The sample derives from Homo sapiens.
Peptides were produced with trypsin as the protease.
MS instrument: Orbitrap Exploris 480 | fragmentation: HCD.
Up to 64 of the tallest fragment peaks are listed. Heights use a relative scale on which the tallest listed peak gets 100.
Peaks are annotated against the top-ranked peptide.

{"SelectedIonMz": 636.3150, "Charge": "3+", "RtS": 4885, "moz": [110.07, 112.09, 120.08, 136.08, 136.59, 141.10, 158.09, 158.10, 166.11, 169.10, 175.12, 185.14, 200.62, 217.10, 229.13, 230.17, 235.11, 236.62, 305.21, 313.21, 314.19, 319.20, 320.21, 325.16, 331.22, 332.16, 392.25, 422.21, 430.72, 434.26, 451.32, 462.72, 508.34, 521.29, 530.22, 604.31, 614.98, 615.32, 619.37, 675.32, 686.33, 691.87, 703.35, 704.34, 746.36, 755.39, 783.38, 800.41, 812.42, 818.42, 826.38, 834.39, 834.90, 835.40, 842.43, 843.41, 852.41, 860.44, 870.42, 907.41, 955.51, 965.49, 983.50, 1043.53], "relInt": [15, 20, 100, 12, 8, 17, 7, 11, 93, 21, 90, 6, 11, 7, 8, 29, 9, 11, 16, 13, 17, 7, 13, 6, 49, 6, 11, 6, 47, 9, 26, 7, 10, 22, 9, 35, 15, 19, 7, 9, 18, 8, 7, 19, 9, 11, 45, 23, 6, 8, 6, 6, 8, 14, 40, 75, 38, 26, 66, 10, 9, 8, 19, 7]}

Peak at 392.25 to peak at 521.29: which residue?
Spacing 129.04 -> glutamate (E), residue mass 129.04.

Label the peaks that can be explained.
112.09 (Imm-R-NH3); 120.08 (Imm-F); 136.08 (Imm-Y); 141.10 (PA-CO internal); 158.09 (y(1)-NH3); 166.11 (y(2)++); 169.10 (PA internal); 175.12 (y(1)); 217.10 (FS-H2O internal); 235.11 (FS internal); 305.21 (intact tag); 313.21 (y(2)-H2O); 314.19 (y(2)-NH3); 331.22 (y(2)); 332.16 (PAY internal); 392.25 (b(1)); 430.72 (y(7)-CH4SO++); 462.72 (y(7)++); 521.29 (b(2)); 614.98 (precursor-CH4SO+++); 615.32 (precursor-CH4SO+++ iso1); 755.39 (a(4)); 783.38 (b(4)); 842.43 (a(5)); 852.41 (b(5)-H2O); 860.44 (y(7)-CH4SO); 870.42 (b(5)); 907.41 (y(7)-NH3); 955.51 (a(6)); 965.49 (b(6)-H2O); 983.50 (b(6))

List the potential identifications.
(tmtpro)-SEDFSLPAYM(ox)DRR
How sure: 99%

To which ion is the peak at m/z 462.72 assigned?
That peak, m/z 462.72, is y(7)++: the last 7 residues (PAYMDRR), charge 2+.

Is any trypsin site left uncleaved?
The count is 1, after R12.

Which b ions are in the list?
b1, b2, b4, b5 and b6.

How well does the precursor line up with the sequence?
Using the theoretical m/z of 636.3145, one obtains an error of +0.8 ppm.